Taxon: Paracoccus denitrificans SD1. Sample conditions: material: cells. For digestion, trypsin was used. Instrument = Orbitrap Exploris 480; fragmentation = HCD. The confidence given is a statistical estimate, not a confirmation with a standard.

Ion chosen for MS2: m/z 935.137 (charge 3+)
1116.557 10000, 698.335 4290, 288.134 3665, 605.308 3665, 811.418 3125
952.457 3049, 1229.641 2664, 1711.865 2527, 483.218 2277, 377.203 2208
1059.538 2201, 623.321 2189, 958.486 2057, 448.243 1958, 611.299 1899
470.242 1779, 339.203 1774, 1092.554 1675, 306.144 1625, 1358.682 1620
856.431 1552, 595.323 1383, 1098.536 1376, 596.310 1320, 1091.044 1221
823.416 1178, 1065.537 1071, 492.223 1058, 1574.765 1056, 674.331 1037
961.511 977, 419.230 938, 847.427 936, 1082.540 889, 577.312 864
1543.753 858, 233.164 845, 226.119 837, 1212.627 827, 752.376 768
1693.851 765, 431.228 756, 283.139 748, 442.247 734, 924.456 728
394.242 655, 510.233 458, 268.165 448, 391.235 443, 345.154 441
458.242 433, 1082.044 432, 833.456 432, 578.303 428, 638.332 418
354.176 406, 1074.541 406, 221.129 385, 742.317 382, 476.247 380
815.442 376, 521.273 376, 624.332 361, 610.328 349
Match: GTFIGFPIGAMPAGGAEIGTFLSYATEK
Probability: 0.99
Mods: none; Chemical formula: C130H195N29O38S; Theoretical neutral mass: 2802.3939 Da; Explained intensity: 79%; Measured neutral mass: 2802.389 Da
Peak identities:
1116.557 10000 <y10>, 698.335 4290 <y6>, 288.134 3665 <b3-18>, 605.308 3665 <b6-18>, 811.418 3125 <y7>
952.457 3049 <unknown>, 1229.641 2664 <y11>, 1711.865 2527 <y17>, 483.218 2277 <PAGGAE internal>, 377.203 2208 <y3>
1059.538 2201 <y9>, 623.321 2189 <b6>, 958.486 2057 <y8>, 448.243 1958 <y4>, 611.299 1899 <y5>
470.242 1779 <PIGAM internal>, 339.203 1774 <PIGA internal>, 1092.554 1675 <b11>, 306.144 1625 <b3>, 1358.682 1620 <y12>
856.431 1552 <y17^2>, 595.323 1383 <a6>, 1098.536 1376 <y10-18>, 596.310 1320 <unknown>, 1091.044 1221 <y22^2>
823.416 1178 <unknown>, 1065.537 1071 <unknown>, 492.223 1058 <unknown>, 1574.765 1056 <b17>, 674.331 1037 <unknown>
961.511 977 <b10>, 419.230 938 <b4>, 847.427 936 <y17-18^2>, 1082.540 889 <y22-17^2>, 577.312 864 <unknown>
1543.753 858 <y15>, 233.164 845 <unknown>, 226.119 837 <PAG internal>, 1212.627 827 <unknown>, 752.376 768 <unknown>
1693.851 765 <y17-18>, 431.228 756 <unknown>, 283.139 748 <PAGG internal>, 442.247 734 <unknown>, 924.456 728 <unknown>
394.242 655 <unknown>, 510.233 458 <unknown>, 268.165 448 <PIG internal>, 391.235 443 <a4>, 345.154 441 <unknown>
458.242 433 <b5-18>, 1082.044 432 <y22-18^2>, 833.456 432 <b8>, 578.303 428 <unknown>, 638.332 418 <unknown>
354.176 406 <PAGGA internal>, 1074.541 406 <b11-18>, 221.129 385 <unknown>, 742.317 382 <unknown>, 476.247 380 <b5>
815.442 376 <b8-18>, 521.273 376 <unknown>, 624.332 361 <unknown>, 610.328 349 <unknown>